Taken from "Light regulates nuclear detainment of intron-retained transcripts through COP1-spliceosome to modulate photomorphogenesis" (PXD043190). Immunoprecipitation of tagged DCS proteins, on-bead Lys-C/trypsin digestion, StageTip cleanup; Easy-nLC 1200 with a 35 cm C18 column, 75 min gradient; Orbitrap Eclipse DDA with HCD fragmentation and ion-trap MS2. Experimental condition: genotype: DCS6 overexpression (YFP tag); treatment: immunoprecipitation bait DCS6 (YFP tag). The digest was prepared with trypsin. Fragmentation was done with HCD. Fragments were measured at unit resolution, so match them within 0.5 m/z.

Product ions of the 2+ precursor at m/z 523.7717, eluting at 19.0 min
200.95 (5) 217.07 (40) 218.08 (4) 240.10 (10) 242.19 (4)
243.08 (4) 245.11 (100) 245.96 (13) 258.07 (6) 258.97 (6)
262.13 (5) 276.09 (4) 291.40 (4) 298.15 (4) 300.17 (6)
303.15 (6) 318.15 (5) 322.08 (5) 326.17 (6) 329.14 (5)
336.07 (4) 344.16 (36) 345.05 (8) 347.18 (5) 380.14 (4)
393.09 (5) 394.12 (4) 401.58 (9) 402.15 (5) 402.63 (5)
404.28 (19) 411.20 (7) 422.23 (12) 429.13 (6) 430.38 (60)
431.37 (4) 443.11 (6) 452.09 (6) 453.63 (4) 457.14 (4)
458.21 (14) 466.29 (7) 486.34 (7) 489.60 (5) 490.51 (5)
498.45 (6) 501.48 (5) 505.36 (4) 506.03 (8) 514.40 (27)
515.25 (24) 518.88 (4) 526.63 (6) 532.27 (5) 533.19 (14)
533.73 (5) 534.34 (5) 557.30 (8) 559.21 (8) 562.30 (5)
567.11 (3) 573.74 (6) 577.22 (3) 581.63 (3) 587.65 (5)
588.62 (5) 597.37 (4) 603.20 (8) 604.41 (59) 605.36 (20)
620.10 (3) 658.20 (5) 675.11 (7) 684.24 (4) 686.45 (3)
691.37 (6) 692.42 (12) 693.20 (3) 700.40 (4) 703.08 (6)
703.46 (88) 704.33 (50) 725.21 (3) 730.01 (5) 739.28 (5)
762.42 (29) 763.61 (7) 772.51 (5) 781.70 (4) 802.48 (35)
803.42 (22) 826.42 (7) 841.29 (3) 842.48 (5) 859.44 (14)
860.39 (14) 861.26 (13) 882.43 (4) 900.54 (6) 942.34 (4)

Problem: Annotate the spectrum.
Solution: 276.09 -> y2+ +EK | 404.28 -> y3+ +K | 533.19 -> y4+ +E | 604.41 -> y5+ +A | 703.46 -> y6+ +V | 802.48 -> y7+ +V | 245.11 -> b2+ +DE | 344.16 -> b3+ +V | 514.40 -> b5+ +VA | 900.54 -> b8+ +EKE | 326.17 -> b3-H2O+ | 882.43 -> b8-H2O+ | 217.07 -> a2+ | 605.36 -> y5+ M+1 | 704.33 -> y6+ M+1 | 803.42 -> y7+ M+1

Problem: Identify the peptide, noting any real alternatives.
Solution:
  DEVVAEKEK (99%)

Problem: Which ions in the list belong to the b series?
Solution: b2, b3, b5 and b8.